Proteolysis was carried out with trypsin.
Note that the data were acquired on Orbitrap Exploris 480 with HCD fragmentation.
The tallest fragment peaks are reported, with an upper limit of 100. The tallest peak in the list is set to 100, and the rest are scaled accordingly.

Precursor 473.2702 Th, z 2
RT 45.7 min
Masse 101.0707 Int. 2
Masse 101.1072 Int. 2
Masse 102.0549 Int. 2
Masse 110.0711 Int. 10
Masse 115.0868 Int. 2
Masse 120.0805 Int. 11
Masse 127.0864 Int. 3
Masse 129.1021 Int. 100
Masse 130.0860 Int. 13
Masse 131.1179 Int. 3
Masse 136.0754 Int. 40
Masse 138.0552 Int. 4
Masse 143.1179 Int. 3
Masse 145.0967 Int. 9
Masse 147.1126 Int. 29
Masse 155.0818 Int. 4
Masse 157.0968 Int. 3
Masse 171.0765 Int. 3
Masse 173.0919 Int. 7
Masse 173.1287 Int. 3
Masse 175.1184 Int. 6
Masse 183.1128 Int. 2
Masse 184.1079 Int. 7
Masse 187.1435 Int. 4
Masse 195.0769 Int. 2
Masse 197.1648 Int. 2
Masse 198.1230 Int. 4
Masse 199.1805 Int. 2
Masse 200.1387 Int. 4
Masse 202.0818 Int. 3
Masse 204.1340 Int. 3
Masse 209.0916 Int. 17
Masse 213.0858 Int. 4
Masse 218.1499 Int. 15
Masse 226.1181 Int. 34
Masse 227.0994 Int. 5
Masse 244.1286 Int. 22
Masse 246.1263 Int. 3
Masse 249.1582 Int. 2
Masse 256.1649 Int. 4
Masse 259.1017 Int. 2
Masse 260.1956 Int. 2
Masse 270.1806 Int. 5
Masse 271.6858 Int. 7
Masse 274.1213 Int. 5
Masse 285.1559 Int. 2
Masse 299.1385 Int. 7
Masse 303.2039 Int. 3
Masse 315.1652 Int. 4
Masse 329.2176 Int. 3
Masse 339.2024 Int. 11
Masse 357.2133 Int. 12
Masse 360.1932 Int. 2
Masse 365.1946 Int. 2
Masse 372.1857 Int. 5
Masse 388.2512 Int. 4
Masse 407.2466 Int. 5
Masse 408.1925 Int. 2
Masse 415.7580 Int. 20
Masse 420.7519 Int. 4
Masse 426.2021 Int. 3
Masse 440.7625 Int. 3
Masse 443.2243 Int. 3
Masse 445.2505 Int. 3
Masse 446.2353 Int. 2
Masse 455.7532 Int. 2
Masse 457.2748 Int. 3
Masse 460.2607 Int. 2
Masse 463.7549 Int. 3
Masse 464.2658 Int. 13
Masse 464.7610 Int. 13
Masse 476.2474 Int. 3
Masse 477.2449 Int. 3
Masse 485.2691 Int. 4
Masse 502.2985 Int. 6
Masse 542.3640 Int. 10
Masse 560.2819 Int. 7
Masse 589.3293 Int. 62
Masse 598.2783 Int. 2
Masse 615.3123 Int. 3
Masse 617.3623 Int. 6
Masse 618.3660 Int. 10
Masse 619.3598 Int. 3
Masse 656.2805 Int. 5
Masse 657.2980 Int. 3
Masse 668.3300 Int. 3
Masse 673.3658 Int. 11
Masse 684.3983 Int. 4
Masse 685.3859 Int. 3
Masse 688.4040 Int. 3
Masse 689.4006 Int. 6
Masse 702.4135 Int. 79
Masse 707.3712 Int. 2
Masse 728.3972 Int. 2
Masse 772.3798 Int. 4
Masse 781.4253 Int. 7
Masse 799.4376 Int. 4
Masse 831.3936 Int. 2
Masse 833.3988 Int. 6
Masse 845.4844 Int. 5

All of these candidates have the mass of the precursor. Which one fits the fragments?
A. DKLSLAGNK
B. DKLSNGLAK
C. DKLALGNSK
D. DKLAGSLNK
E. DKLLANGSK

Selected: B, DKLSNGLAK. b and y ions matched in the spectrum: 9 for A, 12 for B, 7 for C, 9 for D and 8 for E.

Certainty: very strong
Fragment assignments: 147.1126 is y1 | 218.1499 is y2 | 388.2512 is y4 | 502.2985 is y5 | 589.3293 is y6 | 702.4135 is y7 | 415.7580 is y8++ | 244.1286 is b2 | 357.2133 is b3 | 615.3123 is b6 | 728.3972 is b7 | 799.4376 is b8 | 129.1021 is y1-H2O | 130.0860 is y1-NH3 | 200.1387 is y2-H2O | 485.2691 is y5-NH3 | 684.3983 is y7-H2O | 685.3859 is y7-NH3 | 407.2466 is y8-NH3++ | 226.1181 is b2-H2O | 227.0994 is b2-NH3 | 339.2024 is b3-H2O | 598.2783 is b6-NH3 | 781.4253 is b8-H2O | 329.2176 is a3 | 464.2658 is precursor-H2O++ | 464.7610 is precursor-NH3++ | 202.0818 is internal-SN | 259.1017 is internal-SNG | 285.1559 is internal-NGL | 315.1652 is internal-LSN | 372.1857 is internal-LSNG | 101.1072 is imm K